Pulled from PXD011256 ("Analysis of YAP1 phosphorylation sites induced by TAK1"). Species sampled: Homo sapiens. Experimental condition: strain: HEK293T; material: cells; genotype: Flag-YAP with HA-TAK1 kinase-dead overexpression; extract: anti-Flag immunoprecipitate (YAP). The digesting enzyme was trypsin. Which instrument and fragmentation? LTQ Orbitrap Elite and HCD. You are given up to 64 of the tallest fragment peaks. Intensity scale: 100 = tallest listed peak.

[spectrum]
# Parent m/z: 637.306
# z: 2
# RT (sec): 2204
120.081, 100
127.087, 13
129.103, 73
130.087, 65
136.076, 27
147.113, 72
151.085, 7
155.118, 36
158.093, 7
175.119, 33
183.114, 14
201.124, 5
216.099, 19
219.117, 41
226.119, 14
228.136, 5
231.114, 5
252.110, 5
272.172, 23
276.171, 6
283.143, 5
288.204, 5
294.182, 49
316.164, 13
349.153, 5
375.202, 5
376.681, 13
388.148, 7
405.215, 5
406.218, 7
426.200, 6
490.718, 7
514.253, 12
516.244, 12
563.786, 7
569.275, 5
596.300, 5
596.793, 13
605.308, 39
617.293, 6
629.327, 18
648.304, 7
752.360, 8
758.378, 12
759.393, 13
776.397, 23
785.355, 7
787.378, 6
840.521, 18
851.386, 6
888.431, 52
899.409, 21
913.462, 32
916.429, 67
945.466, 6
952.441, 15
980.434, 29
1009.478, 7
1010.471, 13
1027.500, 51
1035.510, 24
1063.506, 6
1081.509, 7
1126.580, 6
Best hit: no confident match
Observed mass: 1272.597 Da